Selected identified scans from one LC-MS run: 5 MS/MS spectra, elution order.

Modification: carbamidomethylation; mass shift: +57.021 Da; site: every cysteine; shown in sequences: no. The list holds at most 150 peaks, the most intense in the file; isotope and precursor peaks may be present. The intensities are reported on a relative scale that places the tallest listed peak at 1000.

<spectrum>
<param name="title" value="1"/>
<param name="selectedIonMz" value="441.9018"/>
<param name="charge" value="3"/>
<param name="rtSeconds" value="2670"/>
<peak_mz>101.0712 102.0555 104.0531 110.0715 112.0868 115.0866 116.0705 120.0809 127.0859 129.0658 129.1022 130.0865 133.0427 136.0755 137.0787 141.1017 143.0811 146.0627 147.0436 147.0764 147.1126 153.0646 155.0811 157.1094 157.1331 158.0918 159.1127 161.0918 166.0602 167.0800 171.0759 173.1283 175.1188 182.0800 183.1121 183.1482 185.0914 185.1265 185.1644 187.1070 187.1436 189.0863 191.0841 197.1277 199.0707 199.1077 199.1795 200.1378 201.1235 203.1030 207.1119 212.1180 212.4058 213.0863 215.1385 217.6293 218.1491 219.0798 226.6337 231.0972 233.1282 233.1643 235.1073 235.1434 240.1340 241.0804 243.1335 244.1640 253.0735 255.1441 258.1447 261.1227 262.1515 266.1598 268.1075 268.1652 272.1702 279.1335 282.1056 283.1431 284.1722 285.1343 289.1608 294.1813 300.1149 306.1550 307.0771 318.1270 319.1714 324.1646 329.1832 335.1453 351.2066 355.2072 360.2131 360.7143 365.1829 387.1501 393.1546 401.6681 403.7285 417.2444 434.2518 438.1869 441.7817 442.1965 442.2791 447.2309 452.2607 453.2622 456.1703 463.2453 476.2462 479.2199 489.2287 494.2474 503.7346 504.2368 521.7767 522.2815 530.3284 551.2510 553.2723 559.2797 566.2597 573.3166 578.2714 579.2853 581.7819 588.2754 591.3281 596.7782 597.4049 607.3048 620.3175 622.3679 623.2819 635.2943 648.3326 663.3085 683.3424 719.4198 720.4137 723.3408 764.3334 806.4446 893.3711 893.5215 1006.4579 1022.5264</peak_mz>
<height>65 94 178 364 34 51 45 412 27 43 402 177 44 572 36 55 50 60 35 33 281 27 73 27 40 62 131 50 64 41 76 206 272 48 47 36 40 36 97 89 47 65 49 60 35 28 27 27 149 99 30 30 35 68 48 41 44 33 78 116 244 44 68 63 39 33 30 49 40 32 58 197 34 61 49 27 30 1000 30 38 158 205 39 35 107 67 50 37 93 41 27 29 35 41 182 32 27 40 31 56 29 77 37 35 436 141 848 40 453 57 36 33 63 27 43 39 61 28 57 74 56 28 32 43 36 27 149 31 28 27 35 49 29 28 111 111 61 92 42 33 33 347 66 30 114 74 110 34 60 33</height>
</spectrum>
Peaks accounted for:
mz,ion
102.0555,Imm-E
110.0715,Imm-H
129.1022,y1-H2O
130.0865,y1-NH3
147.1126,y1
173.1283,a2
183.1121,b2-H2O
201.1235,b2
226.6337,y4^2
266.1598,y2-H2O
268.1652,PGL internal
284.1722,y2
306.1550,PAH internal
318.1270,STE internal
355.2072,y3
360.2131,y7^2
360.7143,y7^2 iso1
403.7285,y8^2
434.2518,y4-H2O
452.2607,y4
453.2622,y4 iso1
573.3166,PGLPAH internal
622.3679,y6
719.4198,y7
806.4446,y8
1022.5264,y10
Proposed peptide: ISTESSPGLPAHK (0.99)
Matched intensity: 26%
Backbone bonds with an ion: 9 of 12

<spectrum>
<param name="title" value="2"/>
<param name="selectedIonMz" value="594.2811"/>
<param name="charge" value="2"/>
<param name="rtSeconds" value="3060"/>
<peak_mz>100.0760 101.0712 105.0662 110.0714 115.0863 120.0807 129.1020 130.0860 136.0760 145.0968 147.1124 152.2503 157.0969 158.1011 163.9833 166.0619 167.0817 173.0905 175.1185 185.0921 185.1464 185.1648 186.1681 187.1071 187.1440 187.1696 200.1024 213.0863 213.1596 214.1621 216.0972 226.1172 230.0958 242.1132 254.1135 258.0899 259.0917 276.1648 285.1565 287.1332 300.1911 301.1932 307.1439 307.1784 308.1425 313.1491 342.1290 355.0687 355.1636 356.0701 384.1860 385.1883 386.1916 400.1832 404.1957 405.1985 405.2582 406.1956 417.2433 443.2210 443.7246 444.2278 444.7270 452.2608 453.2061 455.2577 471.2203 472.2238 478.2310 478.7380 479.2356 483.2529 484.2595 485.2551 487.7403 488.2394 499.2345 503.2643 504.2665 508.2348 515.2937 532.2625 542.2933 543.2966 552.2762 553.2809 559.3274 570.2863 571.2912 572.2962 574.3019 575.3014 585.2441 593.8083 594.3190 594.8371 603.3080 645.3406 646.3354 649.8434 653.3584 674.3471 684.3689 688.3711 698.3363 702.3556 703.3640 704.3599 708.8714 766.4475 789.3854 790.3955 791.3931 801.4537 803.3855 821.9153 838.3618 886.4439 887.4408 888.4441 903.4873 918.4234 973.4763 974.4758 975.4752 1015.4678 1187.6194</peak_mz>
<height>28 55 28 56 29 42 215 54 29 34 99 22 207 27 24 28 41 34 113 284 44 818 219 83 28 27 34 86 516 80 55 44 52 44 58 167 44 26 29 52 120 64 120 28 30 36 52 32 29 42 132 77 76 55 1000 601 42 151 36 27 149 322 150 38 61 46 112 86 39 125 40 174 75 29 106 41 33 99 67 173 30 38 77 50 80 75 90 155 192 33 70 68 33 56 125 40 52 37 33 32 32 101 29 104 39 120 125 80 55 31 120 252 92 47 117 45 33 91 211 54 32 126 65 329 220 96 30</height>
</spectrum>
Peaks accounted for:
mz,ion
145.0968,a2
173.0905,b2
175.1185,y1
287.1332,y2-NH3
417.2433,y3
499.2345,y9-H2O^2
508.2348,y9^2
532.2625,y4
585.2441,b6
603.3080,y5
674.3471,y6
803.3855,y7
918.4234,y8
1015.4678,y9
Proposed peptide: ATPDEAADLER (0.90)
Matched intensity: 8%
Backbone bonds with an ion: 8 of 10

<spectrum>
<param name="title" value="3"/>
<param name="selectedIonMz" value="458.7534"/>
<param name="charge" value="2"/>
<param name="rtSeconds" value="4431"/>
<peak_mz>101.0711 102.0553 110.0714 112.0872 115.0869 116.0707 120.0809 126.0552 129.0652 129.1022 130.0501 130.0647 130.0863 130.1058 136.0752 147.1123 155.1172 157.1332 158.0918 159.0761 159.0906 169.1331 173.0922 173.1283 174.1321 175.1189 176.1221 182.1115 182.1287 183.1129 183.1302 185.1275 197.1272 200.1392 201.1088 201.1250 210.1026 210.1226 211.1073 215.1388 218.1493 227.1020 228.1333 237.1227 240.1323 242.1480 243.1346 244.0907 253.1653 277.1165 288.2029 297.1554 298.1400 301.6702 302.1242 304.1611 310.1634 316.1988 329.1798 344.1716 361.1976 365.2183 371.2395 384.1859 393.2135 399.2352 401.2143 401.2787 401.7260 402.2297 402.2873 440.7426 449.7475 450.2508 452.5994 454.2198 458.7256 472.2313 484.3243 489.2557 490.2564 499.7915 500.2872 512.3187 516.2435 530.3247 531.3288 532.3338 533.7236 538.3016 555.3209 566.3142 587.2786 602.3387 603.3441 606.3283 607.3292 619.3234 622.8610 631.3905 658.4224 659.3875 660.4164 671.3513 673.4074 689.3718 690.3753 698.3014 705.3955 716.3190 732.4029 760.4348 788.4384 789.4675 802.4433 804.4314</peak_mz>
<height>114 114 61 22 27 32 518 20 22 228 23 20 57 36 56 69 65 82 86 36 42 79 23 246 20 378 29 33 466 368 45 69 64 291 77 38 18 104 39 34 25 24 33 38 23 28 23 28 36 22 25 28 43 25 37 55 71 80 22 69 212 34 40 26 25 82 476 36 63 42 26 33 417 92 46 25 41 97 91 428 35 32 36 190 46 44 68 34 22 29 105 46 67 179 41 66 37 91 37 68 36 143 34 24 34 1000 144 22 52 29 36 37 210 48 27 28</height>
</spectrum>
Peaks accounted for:
mz,ion
101.0711,a1
112.0872,Imm-R-NH3
158.0918,y1-NH3
159.0906,Imm-W
175.1189,y1
176.1221,y1 iso1
200.1392,a2
210.1226,b2-H2O
211.1073,b2-NH3
228.1333,b2
297.1554,b3-H2O
298.1400,b3-NH3
301.6702,y4^2
329.1798,SLQ internal
344.1716,y2-NH3
361.1976,y2
449.7475,parent-H2O^2
450.2508,parent-H2O^2 iso1
472.2313,y3-NH3
489.2557,y3
490.2564,y3 iso1
538.3016,b5-H2O
602.3387,y4
603.3441,y4 iso1
689.3718,y5
690.3753,y5 iso1
788.4384,y6
Proposed peptide: QVSLQWR (0.99)
Matched intensity: 40%
Backbone bonds with an ion: 6 of 6
Another precursor seems to contribute: LRELFEADPER (3+), giving y2 304.1611, b3 399.2352, y3 401.2143, b4 512.3187, y4 516.2435, y5 587.2786, b5 659.3875, y6 716.3190

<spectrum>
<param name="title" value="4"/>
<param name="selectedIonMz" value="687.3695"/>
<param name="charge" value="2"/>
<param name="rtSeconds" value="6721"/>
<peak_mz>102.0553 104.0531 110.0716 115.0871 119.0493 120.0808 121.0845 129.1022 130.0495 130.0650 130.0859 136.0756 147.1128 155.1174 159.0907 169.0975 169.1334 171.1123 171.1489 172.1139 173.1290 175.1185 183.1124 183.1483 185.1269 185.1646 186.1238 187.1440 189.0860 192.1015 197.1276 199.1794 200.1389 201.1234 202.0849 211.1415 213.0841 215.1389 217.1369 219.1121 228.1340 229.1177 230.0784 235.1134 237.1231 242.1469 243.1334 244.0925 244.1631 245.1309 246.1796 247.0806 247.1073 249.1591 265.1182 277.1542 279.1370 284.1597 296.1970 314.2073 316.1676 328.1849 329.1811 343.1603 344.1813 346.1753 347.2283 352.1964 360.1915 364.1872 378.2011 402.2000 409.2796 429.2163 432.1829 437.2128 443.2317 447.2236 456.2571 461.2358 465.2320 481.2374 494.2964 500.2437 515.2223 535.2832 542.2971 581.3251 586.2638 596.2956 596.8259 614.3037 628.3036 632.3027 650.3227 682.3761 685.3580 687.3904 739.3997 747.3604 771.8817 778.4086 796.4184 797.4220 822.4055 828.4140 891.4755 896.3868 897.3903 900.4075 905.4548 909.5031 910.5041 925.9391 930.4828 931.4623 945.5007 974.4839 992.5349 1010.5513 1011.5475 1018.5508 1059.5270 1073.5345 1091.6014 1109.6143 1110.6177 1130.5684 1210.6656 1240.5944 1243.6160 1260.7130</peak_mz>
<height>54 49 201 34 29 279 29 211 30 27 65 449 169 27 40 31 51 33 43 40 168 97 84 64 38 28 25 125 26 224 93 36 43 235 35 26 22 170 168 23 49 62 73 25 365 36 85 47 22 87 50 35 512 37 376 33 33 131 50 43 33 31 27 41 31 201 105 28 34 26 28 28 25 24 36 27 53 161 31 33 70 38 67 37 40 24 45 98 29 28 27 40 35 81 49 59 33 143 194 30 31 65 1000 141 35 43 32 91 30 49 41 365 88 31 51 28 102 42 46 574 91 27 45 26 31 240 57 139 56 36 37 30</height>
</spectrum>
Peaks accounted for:
mz,ion
120.0808,Imm-F
121.0845,Imm-F iso1
129.1022,y1-H2O
130.0859,y1-NH3
136.0756,Imm-Y
147.1128,y1
171.1123,LG internal
173.1290,TV-CO internal
183.1124,TV-H2O internal
187.1440,TL-CO internal
189.0860,TS internal
197.1276,TL-H2O internal
201.1234,TV internal
215.1389,TL internal
228.1340,LGG internal
237.1231,a2
246.1796,y2
247.1073,b2-H2O
265.1182,b2
296.1970,VTL-H2O internal
314.2073,VTL internal
329.1811,TLGG internal
346.1753,b3-H2O
347.2283,y3
364.1872,b3
447.2236,b4-H2O
465.2320,b4
494.2964,y4
581.3251,y5
596.8259,y12-H2O^2
682.3761,y6
739.3997,y7
778.4086,y8-H2O
796.4184,y8
797.4220,y8 iso1
909.5031,y9
910.5041,y9 iso1
992.5349,y10-H2O
1010.5513,y10
1011.5475,y10 iso1
1091.6014,y11-H2O
1109.6143,y11
1110.6177,y11 iso1
1210.6656,y12
Proposed peptide: YTVTLGGTSFTVK (0.99)
Matched intensity: 63%
Backbone bonds with an ion: 12 of 12

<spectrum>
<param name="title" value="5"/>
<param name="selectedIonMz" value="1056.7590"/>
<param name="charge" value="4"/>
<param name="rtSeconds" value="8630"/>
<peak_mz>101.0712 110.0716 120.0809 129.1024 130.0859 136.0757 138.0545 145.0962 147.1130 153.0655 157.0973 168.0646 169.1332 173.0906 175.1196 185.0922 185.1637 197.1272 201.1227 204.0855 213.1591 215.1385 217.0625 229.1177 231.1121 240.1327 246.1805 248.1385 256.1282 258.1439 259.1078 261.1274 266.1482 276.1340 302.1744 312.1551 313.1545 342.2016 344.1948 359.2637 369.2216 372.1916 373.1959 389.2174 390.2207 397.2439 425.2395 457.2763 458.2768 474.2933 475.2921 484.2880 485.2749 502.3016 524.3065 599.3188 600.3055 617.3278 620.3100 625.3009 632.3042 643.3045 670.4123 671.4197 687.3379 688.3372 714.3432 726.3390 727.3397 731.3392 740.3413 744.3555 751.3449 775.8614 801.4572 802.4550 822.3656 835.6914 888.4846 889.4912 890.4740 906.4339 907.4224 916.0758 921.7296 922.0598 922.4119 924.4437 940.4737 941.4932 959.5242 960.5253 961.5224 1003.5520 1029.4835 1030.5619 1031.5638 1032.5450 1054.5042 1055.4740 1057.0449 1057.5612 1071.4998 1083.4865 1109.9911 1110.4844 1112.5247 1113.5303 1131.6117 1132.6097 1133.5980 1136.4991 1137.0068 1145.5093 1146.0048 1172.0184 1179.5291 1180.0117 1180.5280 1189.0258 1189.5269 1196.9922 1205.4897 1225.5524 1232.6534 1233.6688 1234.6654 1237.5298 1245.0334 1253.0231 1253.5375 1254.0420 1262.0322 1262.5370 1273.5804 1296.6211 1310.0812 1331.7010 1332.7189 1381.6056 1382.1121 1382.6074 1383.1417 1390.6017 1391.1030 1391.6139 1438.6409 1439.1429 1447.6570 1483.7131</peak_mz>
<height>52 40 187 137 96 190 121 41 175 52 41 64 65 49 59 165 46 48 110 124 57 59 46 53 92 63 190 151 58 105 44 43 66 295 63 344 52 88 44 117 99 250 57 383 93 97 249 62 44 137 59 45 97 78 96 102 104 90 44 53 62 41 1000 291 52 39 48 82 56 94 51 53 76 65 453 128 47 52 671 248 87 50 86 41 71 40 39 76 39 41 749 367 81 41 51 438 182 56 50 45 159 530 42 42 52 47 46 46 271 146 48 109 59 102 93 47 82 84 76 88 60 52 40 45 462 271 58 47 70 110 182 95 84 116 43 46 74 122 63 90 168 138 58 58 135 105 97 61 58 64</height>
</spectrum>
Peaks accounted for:
mz,ion
101.0712,a1
110.0716,Imm-H
120.0809,Imm-F
129.1024,y1-H2O
130.0859,y1-NH3
136.0757,Imm-Y
145.0962,TA-CO internal
147.1130,y1
169.1332,PV-CO internal
173.0906,TA internal
185.1637,LV-CO internal
197.1272,PV internal
201.1227,IS internal
213.1591,LV internal
229.1177,LD internal
240.1327,ISG-H2O internal
246.1805,y2
248.1385,a2
258.1439,ISG internal
259.1078,b2-NH3
261.1274,M(ox)I internal
276.1340,b2
312.1551,PVD internal
342.2016,LLD internal
359.2637,y3
372.1916,b3-NH3
373.1959,b3-NH3 iso1
389.2174,b3
390.2207,b3 iso1
425.2395,PVDI internal
474.2933,y4
475.2921,y4 iso1
484.2880,b4-H2O
485.2749,b4-NH3
502.3016,b4
524.3065,PVDIV internal
599.3188,b5-H2O
600.3055,b5-NH3
617.3278,b5
670.4123,y6
671.4197,y6 iso1
687.3379,b6-NH3
688.3372,b6-NH3 iso1
744.3555,b7-NH3
801.4572,y7
802.4550,y7 iso1
888.4846,y8
889.4912,y8 iso1
906.4339,b8-H2O
907.4224,b8-NH3
924.4437,b8
959.5242,y9
960.5253,y9 iso1
961.5224,y9 iso2
1029.4835,b17^2
1030.5619,y10
1031.5638,y10 iso1
1054.5042,b9-NH3
1071.4998,b9
1131.6117,y11
1132.6097,y11 iso1
1136.4991,b19-NH3^2
1137.0068,b19-NH3^2 iso1
1179.5291,b20-H2O^2
1180.0117,b20-NH3^2
1232.6534,y12
1253.0231,b21-H2O^2
1262.0322,b21^2
1262.5370,b21^2 iso1
1273.5804,b11
1310.0812,b22-NH3^2
1331.7010,y13
1381.6056,b24-H2O^2
1382.1121,b24-NH3^2
1382.6074,b24-NH3^2 iso1
1390.6017,b24^2
1391.1030,b24^2 iso1
1391.6139,b24^2 iso2
1438.6409,b25-NH3^2
1439.1429,b25-NH3^2 iso1
Proposed peptide: QFLLDSGYFSDNILCHFCASM(ox)ISGLVTTAASMPVDIVK (0.99)
Matched intensity: 70%
Backbone bonds with an ion: 22 of 37

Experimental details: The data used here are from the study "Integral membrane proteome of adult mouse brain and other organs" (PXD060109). The sample originates from Mus musculus. The sample: genotype: wild type; material: spleen; extract: integral membrane fraction (carbonate-extracted); time: adult. The proteins had been digested by trypsin.